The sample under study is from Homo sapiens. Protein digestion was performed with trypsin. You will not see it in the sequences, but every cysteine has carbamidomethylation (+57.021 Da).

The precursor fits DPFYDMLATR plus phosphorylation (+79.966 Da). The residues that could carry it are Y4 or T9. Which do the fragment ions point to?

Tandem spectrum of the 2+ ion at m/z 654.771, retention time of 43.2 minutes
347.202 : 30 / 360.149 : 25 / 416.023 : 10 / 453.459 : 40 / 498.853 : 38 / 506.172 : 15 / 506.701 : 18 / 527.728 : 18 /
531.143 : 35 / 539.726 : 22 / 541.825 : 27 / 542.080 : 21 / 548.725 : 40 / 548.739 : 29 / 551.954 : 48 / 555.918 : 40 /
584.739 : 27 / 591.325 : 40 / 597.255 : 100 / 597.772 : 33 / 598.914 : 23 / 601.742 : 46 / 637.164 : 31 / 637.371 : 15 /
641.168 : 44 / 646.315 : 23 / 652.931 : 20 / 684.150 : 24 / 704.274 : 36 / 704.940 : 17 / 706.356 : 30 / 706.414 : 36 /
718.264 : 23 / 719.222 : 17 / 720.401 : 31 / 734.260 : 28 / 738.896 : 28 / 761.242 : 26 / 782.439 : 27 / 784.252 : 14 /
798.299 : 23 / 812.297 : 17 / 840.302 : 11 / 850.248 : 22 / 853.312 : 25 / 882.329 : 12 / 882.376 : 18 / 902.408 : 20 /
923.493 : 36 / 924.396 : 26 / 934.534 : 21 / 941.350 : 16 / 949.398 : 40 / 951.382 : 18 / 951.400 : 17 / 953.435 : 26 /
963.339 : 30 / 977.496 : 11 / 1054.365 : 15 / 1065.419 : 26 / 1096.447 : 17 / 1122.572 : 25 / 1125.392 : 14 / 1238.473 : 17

The modification is on Y4: DPFY[Phospho]DMLATR. Looking at y3 at 347.202, y5 at 591.325 and y6 at 706.356, the match is with Y4, not with T9.

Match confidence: 99%
Ions assigned:
347.20	y3
591.33	y5
706.36	y6
949.40	y7
1096.45	y8
548.73	y8²⁺
597.26	y9²⁺
360.15	b3
539.73	y8-H2O²⁺